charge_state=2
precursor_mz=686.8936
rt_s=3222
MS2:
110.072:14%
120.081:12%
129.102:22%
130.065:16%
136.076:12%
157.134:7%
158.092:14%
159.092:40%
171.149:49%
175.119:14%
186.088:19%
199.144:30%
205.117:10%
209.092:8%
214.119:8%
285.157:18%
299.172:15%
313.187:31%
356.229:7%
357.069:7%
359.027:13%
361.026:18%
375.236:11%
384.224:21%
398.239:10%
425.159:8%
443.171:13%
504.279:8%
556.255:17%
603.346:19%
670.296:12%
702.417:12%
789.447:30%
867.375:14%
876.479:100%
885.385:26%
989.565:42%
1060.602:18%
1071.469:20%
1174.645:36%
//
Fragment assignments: 175.119 y1 +R; 375.236 y3 +SL; 504.279 y4 +E; 603.346 y5 +V; 702.417 y6 +V; 789.447 y7 +S; 876.479 y8 +S; 989.565 y9 +L; 1060.602 y10 +A; 1174.645 y11 +N; 199.144 b2 +VV; 313.187 b3 +N; 384.224 b4 +A; 158.092 y1-NH3; 171.149 a2; 356.229 a4; 186.088 int. NA; 214.119 int. VN; 285.157 int. VNA; 299.172 int. NAL; 398.239 int. VNAL
Assignment: VVNALSSVVESLR
Confidence: 99%
Not ruled out: none in contention
Modified residues: none | Elemental formula: C59H105N17O20 | Explained intensity: 64% | Cleavages seen: 10 of 12 | Residues the ladder does not order: S11-L12

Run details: Protein cleavage by trypsin. Instrument: Q Exactive (fragmentation by HCD).